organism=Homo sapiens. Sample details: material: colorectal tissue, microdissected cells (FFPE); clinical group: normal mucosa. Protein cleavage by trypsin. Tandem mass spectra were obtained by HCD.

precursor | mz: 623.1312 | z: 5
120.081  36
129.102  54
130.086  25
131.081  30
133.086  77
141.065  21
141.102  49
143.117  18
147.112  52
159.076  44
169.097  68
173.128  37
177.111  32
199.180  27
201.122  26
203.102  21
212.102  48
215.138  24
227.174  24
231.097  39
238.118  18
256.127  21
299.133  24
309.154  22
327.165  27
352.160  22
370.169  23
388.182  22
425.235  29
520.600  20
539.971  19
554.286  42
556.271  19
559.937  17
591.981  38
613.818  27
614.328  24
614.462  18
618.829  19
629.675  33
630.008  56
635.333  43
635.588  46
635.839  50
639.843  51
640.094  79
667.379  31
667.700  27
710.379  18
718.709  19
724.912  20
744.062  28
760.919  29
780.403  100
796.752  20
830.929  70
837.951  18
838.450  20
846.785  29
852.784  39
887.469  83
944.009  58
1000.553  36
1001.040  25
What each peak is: 129.102 [y1-H2O+], 130.086 [y1-NH3+], 131.081 [a2+], 141.065 [b2-H2O+], 141.102 [int. AP-CO], 147.112 [y1+], 159.076 [b2+], 169.097 [int. AP], 199.180 [int. IL-CO], 203.102 [int. TE-CO], 212.102 [b3-H2O+], 215.138 [int. LT], 227.174 [int. IL], 231.097 [int. TE], 238.118 [int. SAP-H2O], 256.127 [int. SAP], 299.133 [b4-H2O+], 327.165 [int. ASAP], 370.169 [b5-H2O+], 388.182 [b5+], 425.235 [y7++], 520.600 [y13+++], 554.286 [y14+++], 556.271 [b7+], 591.981 [y15+++], 629.675 [y16+++], 630.008 [y16+++ iso1], 710.379 [y18+++], 744.062 [y19+++], 780.403 [y13++], 796.752 [y21+++], 830.929 [y14++], 852.784 [y23+++], 887.469 [y15++], 944.009 [y16++], 1000.553 [y17++]
Top candidate: ASASAPAPASATEILLTPAREEQPPQHRSK
Est. probability: 90%
Modifications: none
Chemical formula: C133H219N41O45
Mass error: +2.8 ppm
Intensity explained: 60%
Cleavages seen: 13 of 29
Species: Homo sapiens
Neutral mass: 3110.620 Da
Order not fixed by the main ion series: A1-S2, A3-A5, P6-A7, P8-A9, S10-A11, P18-Q23, P24-S29